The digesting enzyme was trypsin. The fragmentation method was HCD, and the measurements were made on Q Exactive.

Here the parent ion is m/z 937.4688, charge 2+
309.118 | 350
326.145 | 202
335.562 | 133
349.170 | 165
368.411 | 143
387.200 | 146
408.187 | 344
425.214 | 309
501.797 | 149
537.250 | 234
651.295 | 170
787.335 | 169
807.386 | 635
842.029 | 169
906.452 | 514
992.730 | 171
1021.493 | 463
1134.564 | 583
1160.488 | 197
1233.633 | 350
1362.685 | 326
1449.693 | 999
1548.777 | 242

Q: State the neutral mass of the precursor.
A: (m/z − 1.00728) × 2 = 1872.923 Da.

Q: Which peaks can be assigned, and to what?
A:
ion	m/z
y(3) +SDK	349.170
y(5) +ST	537.250
y(6) +N	651.295
y(8) +GV	807.386
y(9) +V	906.452
y(11) +LD	1134.564
y(12) +V	1233.633
y(13) +E	1362.685
y(14) +S	1449.693
y(15) +V	1548.777
b(3) +NPN	326.145
b(4) +V	425.214
b(3)-NH3	309.118
b(4)-NH3	408.187

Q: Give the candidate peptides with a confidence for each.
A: NPNVSEVLDVGVNSTSDK, strong, 90%

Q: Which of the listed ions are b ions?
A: b3 and b4.

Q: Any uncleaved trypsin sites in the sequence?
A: No site was missed.

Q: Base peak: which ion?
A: That peak, m/z 1449.693, is y(14): the last 14 residues (SEVLDVGVNSTSDK), charge 1+.

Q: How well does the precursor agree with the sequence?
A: With a calculated m/z of 937.4605, the error comes to +8.8 ppm.